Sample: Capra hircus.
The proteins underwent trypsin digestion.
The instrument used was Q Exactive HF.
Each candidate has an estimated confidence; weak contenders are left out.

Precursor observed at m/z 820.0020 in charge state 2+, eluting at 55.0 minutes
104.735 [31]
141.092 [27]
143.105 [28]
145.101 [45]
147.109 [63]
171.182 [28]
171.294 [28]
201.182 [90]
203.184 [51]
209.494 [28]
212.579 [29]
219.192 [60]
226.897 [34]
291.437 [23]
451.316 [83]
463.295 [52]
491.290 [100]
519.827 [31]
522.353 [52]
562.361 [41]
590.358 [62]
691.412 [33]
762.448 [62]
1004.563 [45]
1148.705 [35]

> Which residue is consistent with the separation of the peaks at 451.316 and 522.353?
gap=71.037; residue=alanine (A); residue mass=71.037

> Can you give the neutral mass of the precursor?
With 1.00728 as the proton mass, (m/z − 1.00728) × 2 = 1637.989 Da.

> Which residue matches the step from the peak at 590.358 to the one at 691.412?
Subtraction gives 101.054, which matches the residue mass of threonine (T) (101.048).

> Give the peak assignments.
y1 = 451.316; y2 = 522.353; y8 = 1148.705; b1 = 491.290; b2 = 590.358; b3 = 691.412; b4 = 762.448; b6 = 1004.563; a1 = 463.295; a2 = 562.361

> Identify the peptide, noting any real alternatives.
(itraq8)-WVTALELAK(itraq8)
ID confidence: 0.99
Alternative assignments: -

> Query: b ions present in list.
b1, b2, b3, b4 and b6.

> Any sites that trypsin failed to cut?
No, none.

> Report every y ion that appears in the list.
y1, y2 and y8.